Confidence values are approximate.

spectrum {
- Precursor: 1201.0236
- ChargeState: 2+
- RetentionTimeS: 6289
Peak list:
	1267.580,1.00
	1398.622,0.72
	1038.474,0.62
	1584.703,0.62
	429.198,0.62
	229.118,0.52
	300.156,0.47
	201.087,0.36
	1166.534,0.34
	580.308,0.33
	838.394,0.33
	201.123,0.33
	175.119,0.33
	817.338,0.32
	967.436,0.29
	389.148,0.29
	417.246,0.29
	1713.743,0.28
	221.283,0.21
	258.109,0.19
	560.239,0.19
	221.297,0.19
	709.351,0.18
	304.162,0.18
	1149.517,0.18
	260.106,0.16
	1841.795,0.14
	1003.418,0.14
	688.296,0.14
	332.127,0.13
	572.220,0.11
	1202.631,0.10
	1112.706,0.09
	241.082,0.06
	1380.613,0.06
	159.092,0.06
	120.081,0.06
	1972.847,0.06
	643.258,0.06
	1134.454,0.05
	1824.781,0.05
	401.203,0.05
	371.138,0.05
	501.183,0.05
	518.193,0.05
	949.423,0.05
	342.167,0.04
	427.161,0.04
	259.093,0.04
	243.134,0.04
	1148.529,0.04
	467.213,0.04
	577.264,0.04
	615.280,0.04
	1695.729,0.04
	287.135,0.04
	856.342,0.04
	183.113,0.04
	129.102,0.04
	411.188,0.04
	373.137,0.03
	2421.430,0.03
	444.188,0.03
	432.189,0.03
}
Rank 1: DLAEMQEWMTQAEEEYLER (confidence 0.99)
Calculated monoisotopic mass: 2400.0250 Da
Precursor error: +3.2 ppm
Share of listed intensity explained: 88%
Bonds covered: 17 of 18
Neutral mass: 2400.033 Da
Order not fixed by the main ion series: D1-L2
What each peak is: 159.092 = imm W, 175.119 = y1, 201.087 = internal AE, 201.123 = a2, 229.118 = b2, 241.082 = internal EE-H2O, 243.134 = internal LE, 258.109 = internal QE, 259.093 = internal EE, 260.106 = internal MQ, 287.135 = y2-NH3, 300.156 = b3, 304.162 = y2, 332.127 = internal AEM, 371.138 = internal EMQ-H2O, 389.148 = internal EMQ, 401.203 = a4, 411.188 = b4-H2O, 417.246 = y3, 429.198 = b4, 432.189 = internal MTQA, 444.188 = internal QEW, 518.193 = internal EMQE, 560.239 = b5, 580.308 = y4, 688.296 = b6, 709.351 = y5, 817.338 = b7, 838.394 = y6, 949.423 = y7-H2O, 967.436 = y7, 1003.418 = b8, 1038.474 = y8, 1134.454 = b9, 1148.529 = y9-H2O, 1166.534 = y9, 1267.580 = y10, 1380.613 = y11-H2O, 1398.622 = y11, 1584.703 = y12, 1695.729 = y13-H2O, 1713.743 = y13, 1824.781 = y14-NH3, 1841.795 = y14, 1972.847 = y15

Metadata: Sample from Homo sapiens. Sample details: material: kidney tissue; method: LC-MS/MS, Q Exactive HF. The protein sample was treated with trypsin for digestion. The data were collected using HCD fragmentation.